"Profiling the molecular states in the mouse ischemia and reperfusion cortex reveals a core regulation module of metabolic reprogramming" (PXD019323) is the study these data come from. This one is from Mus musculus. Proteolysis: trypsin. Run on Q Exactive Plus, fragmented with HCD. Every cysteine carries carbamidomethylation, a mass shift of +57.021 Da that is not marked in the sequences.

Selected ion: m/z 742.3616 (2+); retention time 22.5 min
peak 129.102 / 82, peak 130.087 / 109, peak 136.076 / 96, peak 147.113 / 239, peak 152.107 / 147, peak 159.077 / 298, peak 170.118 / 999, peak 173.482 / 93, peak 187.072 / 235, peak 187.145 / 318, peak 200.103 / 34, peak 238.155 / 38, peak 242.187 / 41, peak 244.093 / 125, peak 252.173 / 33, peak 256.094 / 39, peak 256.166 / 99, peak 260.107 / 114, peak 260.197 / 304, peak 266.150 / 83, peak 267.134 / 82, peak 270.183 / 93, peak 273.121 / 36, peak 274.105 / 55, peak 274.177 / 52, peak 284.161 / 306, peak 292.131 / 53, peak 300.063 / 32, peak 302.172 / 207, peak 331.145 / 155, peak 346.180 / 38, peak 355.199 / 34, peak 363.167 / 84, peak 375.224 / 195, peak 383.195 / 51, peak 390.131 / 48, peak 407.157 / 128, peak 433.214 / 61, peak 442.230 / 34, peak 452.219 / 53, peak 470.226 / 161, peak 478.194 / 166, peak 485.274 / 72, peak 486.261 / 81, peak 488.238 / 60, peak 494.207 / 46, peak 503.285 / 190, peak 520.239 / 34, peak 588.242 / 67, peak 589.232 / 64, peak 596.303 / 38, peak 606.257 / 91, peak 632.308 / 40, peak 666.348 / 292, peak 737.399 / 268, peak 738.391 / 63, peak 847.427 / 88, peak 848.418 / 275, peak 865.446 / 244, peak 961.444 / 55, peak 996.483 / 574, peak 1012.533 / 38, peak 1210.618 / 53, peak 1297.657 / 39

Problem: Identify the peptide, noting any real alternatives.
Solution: DASK(+86.04)MQAYQDIK
Estimated confidence: 0.90
Close rivals: none

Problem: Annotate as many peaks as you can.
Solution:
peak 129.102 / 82 [y1-H2O], peak 130.087 / 109 [y1-NH3], peak 136.076 / 96 [immonium Y], peak 147.113 / 239 [y1], peak 152.107 / 147 [unknown], peak 159.077 / 298 [a2], peak 170.118 / 999 [unknown], peak 173.482 / 93 [unknown], peak 187.072 / 235 [b2], peak 187.145 / 318 [unknown], peak 200.103 / 34 [int QA], peak 238.155 / 38 [unknown], peak 242.187 / 41 [y2-H2O], peak 244.093 / 125 [int QD], peak 252.173 / 33 [unknown], peak 256.094 / 39 [b3-H2O], peak 256.166 / 99 [unknown], peak 260.107 / 114 [int MQ], peak 260.197 / 304 [y2], peak 266.150 / 83 [unknown], peak 267.134 / 82 [unknown], peak 270.183 / 93 [unknown], peak 273.121 / 36 [unknown], peak 274.105 / 55 [b3], peak 274.177 / 52 [int SK(+86.04)-CO], peak 284.161 / 306 [int SK(+86.04)-H2O], peak 292.131 / 53 [int YQ], peak 300.063 / 32 [unknown], peak 302.172 / 207 [int SK(+86.04)], peak 331.145 / 155 [int MQA], peak 346.180 / 38 [int K(+86.04)M], peak 355.199 / 34 [unknown], peak 363.167 / 84 [int QAY], peak 375.224 / 195 [y3], peak 383.195 / 51 [unknown], peak 390.131 / 48 [unknown], peak 407.157 / 128 [int YQD], peak 433.214 / 61 [int SK(+86.04)M], peak 442.230 / 34 [unknown], peak 452.219 / 53 [unknown], peak 470.226 / 161 [b4-H2O], peak 478.194 / 166 [int AYQD], peak 485.274 / 72 [y4-H2O], peak 486.261 / 81 [y4-NH3], peak 488.238 / 60 [b4], peak 494.207 / 46 [int MQAY], peak 503.285 / 190 [y4], peak 520.239 / 34 [int YQDI], peak 588.242 / 67 [unknown], peak 589.232 / 64 [unknown], peak 596.303 / 38 [unknown], peak 606.257 / 91 [unknown], peak 632.308 / 40 [unknown], peak 666.348 / 292 [y5], peak 737.399 / 268 [unknown], peak 738.391 / 63 [unknown], peak 847.427 / 88 [y7-H2O], peak 848.418 / 275 [y7-NH3], peak 865.446 / 244 [y7], peak 961.444 / 55 [unknown], peak 996.483 / 574 [y8], peak 1012.533 / 38 [unknown], peak 1210.618 / 53 [y9], peak 1297.657 / 39 [y10]